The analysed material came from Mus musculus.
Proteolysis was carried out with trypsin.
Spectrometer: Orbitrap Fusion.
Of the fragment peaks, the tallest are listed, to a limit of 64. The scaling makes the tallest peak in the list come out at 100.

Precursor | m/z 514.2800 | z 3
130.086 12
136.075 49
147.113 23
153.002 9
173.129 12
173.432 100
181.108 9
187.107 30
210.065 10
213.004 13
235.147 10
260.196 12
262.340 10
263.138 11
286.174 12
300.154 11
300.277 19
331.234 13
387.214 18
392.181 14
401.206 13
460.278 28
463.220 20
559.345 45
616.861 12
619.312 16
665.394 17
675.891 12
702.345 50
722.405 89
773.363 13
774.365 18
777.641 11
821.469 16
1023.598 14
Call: VK[Carboxymethyl]DFATVYVEAIK
Certainty: moderate
Identified fragments:
130.086 12 y1-NH3
136.075 49 Imm-Y
147.113 23 y1
153.002 9 none
173.129 12 none
173.432 100 none
181.108 9 none
187.107 30 none
210.065 10 none
213.004 13 none
235.147 10 none
260.196 12 y2
262.340 10 none
263.138 11 int(VY)
286.174 12 b2
300.154 11 int(VEA)
300.277 19 none
331.234 13 y3
387.214 18 none
392.181 14 int(YVE)
401.206 13 b3
460.278 28 y4
463.220 20 int(YVEA)
559.345 45 y5
616.861 12 none
619.312 16 b5
665.394 17 none
675.891 12 none
702.345 50 b6-H2O
722.405 89 y6
773.363 13 none
774.365 18 none
777.641 11 none
821.469 16 y7
1023.598 14 none